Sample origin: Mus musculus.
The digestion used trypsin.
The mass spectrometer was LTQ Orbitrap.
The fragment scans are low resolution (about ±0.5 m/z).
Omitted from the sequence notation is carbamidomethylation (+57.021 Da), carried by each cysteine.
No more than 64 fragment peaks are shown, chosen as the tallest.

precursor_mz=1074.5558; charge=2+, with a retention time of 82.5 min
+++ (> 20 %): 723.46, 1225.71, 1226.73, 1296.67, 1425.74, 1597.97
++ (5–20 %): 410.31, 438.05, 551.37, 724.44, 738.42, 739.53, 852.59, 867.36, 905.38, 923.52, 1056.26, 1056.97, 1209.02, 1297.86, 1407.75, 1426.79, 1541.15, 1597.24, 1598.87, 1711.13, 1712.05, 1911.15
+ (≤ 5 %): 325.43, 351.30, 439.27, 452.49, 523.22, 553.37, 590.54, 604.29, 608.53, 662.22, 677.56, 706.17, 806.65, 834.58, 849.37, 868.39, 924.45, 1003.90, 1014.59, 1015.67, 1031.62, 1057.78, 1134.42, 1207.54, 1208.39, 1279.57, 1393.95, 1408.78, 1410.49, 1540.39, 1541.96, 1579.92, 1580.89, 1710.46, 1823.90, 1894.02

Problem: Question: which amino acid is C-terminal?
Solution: Arginine, symbol R.

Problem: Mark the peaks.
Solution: {"y3 +IGR(+6)": 351.30, "y4 +T": 452.49, "y5 +T": 553.37, "y7 +AN": 738.42, "y8 +E": 867.36, "y9 +F": 1014.59, "y11 +PN": 1225.71, "y12 +A": 1296.67, "y13 +E": 1425.74, "y15 +GD": 1597.97, "y17 +LL": 1823.90, "b6": 551.37, "b7 +G": 608.53, "b8 +D": 723.46, "b9 +E": 852.59, "b10 +A": 923.52, "y12-NH3": 1279.57, "y13-H2O": 1407.75, "y15-H2O": 1579.92, "b7-H2O": 590.54, "b9-H2O": 834.58, "b10-H2O": 905.38, "b19-NH3": 1894.02, "a5": 410.31, "b8 M+1": 724.44, "y7 M+1": 739.53, "y8 M+1": 868.39, "b10 M+1": 924.45, "y9 M+1": 1015.67, "y11 M+1": 1226.73, "y12 M+1": 1297.86, "y13 M+1": 1426.79, "y15 M+1": 1598.87}

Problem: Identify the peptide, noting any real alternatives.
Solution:
1) PGGLLLGDEAPNFEANTTIGR(+6), firm

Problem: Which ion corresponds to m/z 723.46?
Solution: Ion: b8. m/z: 723.46. Corresponds to the first 8 residues (PGGLLLGD), charge 1+.